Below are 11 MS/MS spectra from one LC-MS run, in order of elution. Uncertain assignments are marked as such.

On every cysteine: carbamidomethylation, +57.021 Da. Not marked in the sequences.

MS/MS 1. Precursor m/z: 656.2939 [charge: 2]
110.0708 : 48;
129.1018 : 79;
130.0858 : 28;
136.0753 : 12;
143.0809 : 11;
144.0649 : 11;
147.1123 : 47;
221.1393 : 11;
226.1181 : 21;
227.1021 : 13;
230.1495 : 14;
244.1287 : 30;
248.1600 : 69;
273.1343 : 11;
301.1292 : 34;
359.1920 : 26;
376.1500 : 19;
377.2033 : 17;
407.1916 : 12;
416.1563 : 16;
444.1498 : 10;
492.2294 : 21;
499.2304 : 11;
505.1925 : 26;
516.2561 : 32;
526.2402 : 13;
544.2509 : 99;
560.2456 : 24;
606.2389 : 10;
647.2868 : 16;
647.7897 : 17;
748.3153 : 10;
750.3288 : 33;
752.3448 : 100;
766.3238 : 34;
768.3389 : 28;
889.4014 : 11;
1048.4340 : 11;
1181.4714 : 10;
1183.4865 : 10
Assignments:
544.2509 b4
129.1018 y1-H2O
248.1600 y2
110.0708 imm. H
147.1123 y1
301.1292 int. YH
750.3288 y6-H2O
516.2561 a4
244.1287 b2
130.0858 y1-NH3
768.3389 y6
359.1920 y3-H2O
492.2294 y4
226.1181 b2-H2O
377.2033 y3
647.7897 p-H2O²⁺+i
416.1563 int. DYH
647.2868 p-H2O²⁺
230.1495 y2-H2O
227.1021 b2-NH3
526.2402 b4-H2O
407.1916 b3
136.0753 imm. Y
273.1343 int. YH-CO
1183.4865 y9
Peptide call: KDYHP[Oxidation]YDETK
Probability: 0.55
Close rivals: KDYH[Oxidation]PYDETK - 0.15
The doubt is over which residue is modified.

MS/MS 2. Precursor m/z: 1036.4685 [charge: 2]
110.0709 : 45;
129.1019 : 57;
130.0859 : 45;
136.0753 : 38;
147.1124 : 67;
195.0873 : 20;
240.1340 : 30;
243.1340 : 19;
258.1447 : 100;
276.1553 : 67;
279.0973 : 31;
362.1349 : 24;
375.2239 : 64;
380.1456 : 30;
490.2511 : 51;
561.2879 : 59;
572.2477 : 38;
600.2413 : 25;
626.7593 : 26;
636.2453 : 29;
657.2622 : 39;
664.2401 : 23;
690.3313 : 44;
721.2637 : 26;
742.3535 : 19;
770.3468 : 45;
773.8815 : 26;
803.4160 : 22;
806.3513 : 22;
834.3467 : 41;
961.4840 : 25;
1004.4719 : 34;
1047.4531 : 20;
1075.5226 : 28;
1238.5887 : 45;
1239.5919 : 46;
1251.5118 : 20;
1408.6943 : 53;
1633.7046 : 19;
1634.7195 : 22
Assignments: nothing assigned
Peptide call: no confident match

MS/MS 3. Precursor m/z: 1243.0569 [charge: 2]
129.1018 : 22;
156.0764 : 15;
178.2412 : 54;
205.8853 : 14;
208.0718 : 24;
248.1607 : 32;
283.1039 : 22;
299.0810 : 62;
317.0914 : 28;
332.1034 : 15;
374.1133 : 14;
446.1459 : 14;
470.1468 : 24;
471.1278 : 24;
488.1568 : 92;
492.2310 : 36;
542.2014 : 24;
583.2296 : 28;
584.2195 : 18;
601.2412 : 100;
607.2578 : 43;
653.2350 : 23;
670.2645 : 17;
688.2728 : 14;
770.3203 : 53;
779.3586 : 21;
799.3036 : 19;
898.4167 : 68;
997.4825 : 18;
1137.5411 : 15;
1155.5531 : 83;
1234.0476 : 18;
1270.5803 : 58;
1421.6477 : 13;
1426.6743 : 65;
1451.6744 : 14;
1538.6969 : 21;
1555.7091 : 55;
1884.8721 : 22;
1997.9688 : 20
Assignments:
601.2412 b5
488.1568 b4
1155.5531 y10
898.4167 y7
1426.6743 y13
299.0810 b2-H2O
1270.5803 y11
1555.7091 y14
770.3203 y6
607.2578 y5
492.2310 y4
248.1607 y2
583.2296 b5-H2O
317.0914 b2
470.1468 b4-H2O
471.1278 b4-NH3
1884.8721 y17
129.1018 y1-H2O
1538.6969 y14-NH3
1997.9688 y18
799.3036 b7-H2O
997.4825 y8
1234.0476 p-H2O²⁺
584.2195 b5-NH3
670.2645 b6-H2O
332.1034 int. CGN
1137.5411 y10-H2O
374.1133 b3
688.2728 b6
Peptide call: [Acetyl]-NCGNLSEIEGVDGTVKYDDETK
Probability: 0.85
Chemical formula: C102H161N27O43S | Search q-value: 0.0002 | Order taken from the database: N1-C2, E7-I8, G10-V11, G13-T14, D19-E20, T21-K22

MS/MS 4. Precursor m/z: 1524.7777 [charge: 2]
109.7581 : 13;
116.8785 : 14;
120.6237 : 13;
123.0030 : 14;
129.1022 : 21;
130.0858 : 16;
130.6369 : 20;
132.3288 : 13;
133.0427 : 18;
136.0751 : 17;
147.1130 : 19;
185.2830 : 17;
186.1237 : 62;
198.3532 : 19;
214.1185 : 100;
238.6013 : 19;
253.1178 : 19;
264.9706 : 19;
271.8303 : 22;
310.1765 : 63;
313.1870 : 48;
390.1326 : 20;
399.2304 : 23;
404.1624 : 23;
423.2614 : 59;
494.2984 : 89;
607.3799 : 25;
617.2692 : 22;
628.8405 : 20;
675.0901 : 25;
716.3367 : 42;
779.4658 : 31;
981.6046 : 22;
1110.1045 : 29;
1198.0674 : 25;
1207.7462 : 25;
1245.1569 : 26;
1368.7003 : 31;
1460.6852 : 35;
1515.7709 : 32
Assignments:
214.1185 b2
494.2984 y4
310.1765 y2
186.1237 a2
423.2614 y3
313.1870 b3
716.3367 b7
1515.7709 p-NH3²⁺
779.4658 y7
607.3799 y5
404.1624 int. VSCG
617.2692 b6
129.1022 y1-H2O
147.1130 y1
133.0427 imm. C(cam)
136.0751 imm. Y
130.0858 y1-NH3
Peptide call: NVVSCGVNGVTTELNRPINEDATIALYK as its M+1 isotope
Probability: 0.80
Close rivals: NVVSCGVN[Deamidated]GVTTELNRPINEDATIALYK - 0.05
The 1 Da shift has two readings: isotope or deamidation.
Protein match: Threonine--tRNA ligase (thrS, A0A0S3UHV0)

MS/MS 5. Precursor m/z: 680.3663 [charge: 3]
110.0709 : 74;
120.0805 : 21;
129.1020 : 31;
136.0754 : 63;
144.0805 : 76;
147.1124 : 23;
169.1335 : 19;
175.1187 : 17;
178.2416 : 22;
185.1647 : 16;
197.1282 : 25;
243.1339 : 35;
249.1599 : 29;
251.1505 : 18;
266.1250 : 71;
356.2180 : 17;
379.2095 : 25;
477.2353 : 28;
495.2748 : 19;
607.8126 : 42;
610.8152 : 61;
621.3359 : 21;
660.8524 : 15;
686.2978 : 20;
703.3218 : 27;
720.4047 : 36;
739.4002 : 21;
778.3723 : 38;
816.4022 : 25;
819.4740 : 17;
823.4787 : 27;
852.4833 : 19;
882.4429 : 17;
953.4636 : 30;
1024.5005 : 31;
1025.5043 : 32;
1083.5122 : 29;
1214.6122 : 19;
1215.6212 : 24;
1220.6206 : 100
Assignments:
1220.6206 y9
110.0709 imm. H
266.1250 b3
136.0754 imm. Y
610.8152 y9²⁺
720.4047 b7
243.1339 int. IE
1025.5043 y7+i
1024.5005 y7
953.4636 y6
477.2353 y6²⁺
703.3218 y4
816.4022 y5
197.1282 int. VP
379.2095 b4
120.0805 imm. F
621.3359 b6
686.2978 y4-NH3
169.1335 int. VP-CO
251.1505 int. HI
356.2180 int. IEL
175.1187 y1
819.4740 b8
Peptide call: AGHIELVVPVAHIW[Dioxidation]YFR
Probability: 0.85
Chemical formula: C98H143N25O23 | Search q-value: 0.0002 | Protein match: DNA-directed RNA polymerase subunit beta' (rpoC, A0A2G9IHY2) | Order taken from the database: A1-H3, E5-L6, P9-V10, W14-F16

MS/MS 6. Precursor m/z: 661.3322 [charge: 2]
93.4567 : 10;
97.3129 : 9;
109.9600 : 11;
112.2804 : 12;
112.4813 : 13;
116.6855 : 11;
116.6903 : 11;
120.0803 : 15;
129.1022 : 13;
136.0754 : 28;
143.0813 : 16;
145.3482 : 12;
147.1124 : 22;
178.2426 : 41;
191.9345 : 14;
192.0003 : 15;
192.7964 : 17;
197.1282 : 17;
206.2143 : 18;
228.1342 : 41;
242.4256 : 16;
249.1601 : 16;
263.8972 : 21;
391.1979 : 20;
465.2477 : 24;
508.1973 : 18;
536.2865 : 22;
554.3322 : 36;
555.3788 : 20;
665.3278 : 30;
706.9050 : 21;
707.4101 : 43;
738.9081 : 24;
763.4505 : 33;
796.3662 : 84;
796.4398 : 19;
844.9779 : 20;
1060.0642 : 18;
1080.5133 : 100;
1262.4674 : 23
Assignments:
1080.5133 y9
796.3662 y6
228.1342 int. AVG
665.3278 y5
465.2477 y3
536.2865 y4
143.0813 b2
120.0803 imm. F
Peptide call: AAVGNIMEAFE[Methyl]R
Probability: 0.85
Chemical formula: C57H92N16O18S | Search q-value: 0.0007 | Order taken from the database: G4-I6, F10-R12

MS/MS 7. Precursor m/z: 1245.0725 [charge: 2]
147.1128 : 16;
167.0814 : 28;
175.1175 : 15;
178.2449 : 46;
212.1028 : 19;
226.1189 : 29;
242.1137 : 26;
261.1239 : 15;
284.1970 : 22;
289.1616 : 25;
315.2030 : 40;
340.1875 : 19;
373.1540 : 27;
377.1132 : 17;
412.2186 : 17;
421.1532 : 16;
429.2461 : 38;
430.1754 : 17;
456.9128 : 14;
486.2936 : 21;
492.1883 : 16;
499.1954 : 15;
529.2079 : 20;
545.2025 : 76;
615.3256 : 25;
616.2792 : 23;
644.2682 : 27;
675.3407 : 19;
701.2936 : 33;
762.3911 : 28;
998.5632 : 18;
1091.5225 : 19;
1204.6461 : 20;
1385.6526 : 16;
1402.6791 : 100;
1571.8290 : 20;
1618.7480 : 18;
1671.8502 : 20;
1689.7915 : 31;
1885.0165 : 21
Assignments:
1402.6791 y12
545.2025 b6
315.2030 y3
429.2461 y4
701.2936 b8
1689.7915 y15
167.0814 b2-H2O
762.3911 y6
644.2682 b7
373.1540 b4
242.1137 b3
615.3256 y5
616.2792 a7
1091.5225 y9
212.1028 int. NP
1618.7480 y14
430.1754 b5
412.2186 y4-NH3
147.1128 y1
1385.6526 y12-NH3
Peptide call: [Acetyl]-AAGMGDVGVATDPDVNSQFWNPAK
Probability: 0.90
Chemical formula: C108H161N29O37S | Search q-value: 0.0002 | Order taken from the database: A1-G3, T11-D12, P13-V15, N16-Q18, P22-A23

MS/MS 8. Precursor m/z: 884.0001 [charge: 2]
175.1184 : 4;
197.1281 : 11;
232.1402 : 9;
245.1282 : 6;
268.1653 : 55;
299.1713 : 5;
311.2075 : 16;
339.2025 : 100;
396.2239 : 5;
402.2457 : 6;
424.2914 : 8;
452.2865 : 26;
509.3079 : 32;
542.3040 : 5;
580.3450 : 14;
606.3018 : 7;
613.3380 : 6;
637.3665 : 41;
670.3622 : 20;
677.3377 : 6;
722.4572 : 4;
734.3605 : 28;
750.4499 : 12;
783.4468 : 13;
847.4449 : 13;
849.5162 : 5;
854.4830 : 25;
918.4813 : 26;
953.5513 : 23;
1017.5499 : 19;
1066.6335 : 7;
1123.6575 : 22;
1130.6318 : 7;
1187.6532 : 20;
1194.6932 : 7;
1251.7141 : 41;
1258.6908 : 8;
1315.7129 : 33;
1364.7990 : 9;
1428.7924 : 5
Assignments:
339.2025 b4
268.1653 b3
637.3665 b8
1251.7141 y15-CH4SO
1315.7129 y15
509.3079 b6
734.3605 y8
918.4813 y10
452.2865 b5
854.4830 y10-CH4SO
953.5513 y11-CH4SO
1123.6575 y13-CH4SO
670.3622 y8-CH4SO
1187.6532 y13
1017.5499 y11
311.2075 a4
580.3450 b7
783.4468 y9-CH4SO
847.4449 y9
750.4499 b9
197.1281 b2
232.1402 y2
1364.7990 y16-CH4SO
424.2914 a5
1258.6908 y14
1194.6932 y14-CH4SO
606.3018 y6
1130.6318 y12
1066.6335 y12-CH4SO
613.3380 y7-CH4SO
677.3377 y7
402.2457 y4
849.5162 b10
542.3040 y6-CH4SO
1428.7924 y16
299.1713 int. IGAG
722.4572 a9
175.1184 y1
Peptide call: [Delta:H(2)C(2)]-LGAAIGAGLVAIGAGM[Oxidation]GIGR
Probability: 0.90
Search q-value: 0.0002 | Protein match: ATP synthase subunit c (atpE, A0A0H5BKT8) | Order taken from the database: L1-G2, G15-M16, G17-I18

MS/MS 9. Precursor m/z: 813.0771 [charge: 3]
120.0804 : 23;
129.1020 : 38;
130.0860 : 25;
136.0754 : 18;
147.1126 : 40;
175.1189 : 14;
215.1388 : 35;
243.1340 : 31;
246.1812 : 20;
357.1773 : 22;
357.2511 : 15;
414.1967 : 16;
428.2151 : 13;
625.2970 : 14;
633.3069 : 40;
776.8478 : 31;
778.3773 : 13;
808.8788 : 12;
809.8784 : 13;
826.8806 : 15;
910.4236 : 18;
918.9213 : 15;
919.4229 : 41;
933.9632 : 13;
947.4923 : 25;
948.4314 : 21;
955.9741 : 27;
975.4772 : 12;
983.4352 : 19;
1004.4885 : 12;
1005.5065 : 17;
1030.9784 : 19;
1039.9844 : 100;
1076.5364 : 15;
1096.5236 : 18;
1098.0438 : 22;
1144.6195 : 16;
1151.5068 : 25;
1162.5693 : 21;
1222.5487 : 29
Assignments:
147.1126 y1
129.1020 y1-H2O
215.1388 a2
243.1340 b2
955.9741 y17²⁺
130.0860 y1-NH3
1098.0438 y20²⁺
357.1773 b3
1162.5693 y21²⁺
246.1812 y2
136.0754 imm. Y
1005.5065 y18²⁺
414.1967 int. ENAV
1144.6195 y10
428.2151 b4
Peptide call: IENAVLSALENTPPELYADIVK with a calcium ion in place of two protons (+37.947 Da); the site is not settled
Probability: 0.40

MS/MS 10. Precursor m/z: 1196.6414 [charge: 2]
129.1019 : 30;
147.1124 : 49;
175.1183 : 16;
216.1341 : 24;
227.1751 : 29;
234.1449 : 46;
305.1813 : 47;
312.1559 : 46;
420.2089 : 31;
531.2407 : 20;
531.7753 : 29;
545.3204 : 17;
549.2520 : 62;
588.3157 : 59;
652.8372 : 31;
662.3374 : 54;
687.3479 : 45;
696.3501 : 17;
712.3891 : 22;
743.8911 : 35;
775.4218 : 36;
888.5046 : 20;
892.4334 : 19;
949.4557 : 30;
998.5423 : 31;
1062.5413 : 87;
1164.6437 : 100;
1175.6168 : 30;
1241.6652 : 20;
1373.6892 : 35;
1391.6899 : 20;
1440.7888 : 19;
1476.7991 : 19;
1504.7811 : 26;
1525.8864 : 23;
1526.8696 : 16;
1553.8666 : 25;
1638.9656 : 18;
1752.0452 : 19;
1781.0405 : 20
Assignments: nothing assigned
Peptide call: no confident match

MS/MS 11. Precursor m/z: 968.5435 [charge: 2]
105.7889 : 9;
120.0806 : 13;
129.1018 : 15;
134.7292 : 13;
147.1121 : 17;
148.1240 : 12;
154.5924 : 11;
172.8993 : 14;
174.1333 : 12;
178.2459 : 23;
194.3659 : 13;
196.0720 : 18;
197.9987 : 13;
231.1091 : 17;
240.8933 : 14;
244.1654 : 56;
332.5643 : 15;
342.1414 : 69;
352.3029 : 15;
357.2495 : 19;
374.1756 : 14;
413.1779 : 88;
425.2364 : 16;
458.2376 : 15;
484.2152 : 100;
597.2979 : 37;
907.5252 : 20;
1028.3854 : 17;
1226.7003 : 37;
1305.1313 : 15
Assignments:
484.2152 b5
413.1779 b4
342.1414 b3
244.1654 y2
597.2979 b6
1226.7003 y12
357.2495 y3
196.0720 b2-H2O
147.1121 y1
129.1018 y1-H2O
Peptide call: [Acetyl]-NGQAALIEAGEVAVTIIPK
Probability: 0.40

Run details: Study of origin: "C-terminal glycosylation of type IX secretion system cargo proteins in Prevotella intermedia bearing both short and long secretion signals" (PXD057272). Sample origin: Prevotella intermedia ATCC 25611 = DSM 20706. Recorded for this sample: strain: ATCC 25611; medium: brain-heart infusion and tryptic soy broth with hemin, vitamin K and cysteine; time: 24 h growth. Digestion enzyme: trypsin. The experiment used Orbitrap Fusion Lumos as its mass spectrometer.